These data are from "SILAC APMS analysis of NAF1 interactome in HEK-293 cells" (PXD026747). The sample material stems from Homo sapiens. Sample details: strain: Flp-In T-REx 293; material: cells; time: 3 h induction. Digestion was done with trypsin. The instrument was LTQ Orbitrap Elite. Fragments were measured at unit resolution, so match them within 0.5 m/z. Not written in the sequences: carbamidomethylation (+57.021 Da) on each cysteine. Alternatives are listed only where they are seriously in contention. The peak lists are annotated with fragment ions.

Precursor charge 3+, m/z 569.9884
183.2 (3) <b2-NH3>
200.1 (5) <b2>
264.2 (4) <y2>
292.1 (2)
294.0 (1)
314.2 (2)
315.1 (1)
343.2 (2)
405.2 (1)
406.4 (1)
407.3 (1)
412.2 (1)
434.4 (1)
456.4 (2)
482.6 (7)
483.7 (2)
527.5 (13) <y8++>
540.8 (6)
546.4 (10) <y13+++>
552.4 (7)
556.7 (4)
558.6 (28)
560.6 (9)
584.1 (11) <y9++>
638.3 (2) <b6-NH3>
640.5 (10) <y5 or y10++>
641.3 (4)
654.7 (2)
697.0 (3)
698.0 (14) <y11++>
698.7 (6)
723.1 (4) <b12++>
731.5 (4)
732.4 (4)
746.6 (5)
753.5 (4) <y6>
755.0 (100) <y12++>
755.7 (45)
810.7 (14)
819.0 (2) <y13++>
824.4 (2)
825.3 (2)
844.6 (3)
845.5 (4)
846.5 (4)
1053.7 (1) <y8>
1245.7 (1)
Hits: {"AQNDLIWNIK(+4.03)DELK(+4.03)": "99%"}
Elemental formula: C76H114[2H]8N20O24
Monoisotopic mass: 1706.9443 Da
Intensity explained: 50%
Bond coverage: 7 of 13
From protein: Poly [ADP-ribose] polymerase 1 (PARP1, P09874)
Residues whose order the peaks leave open: D4-L5, W7-N8, I9-E12, L13-K14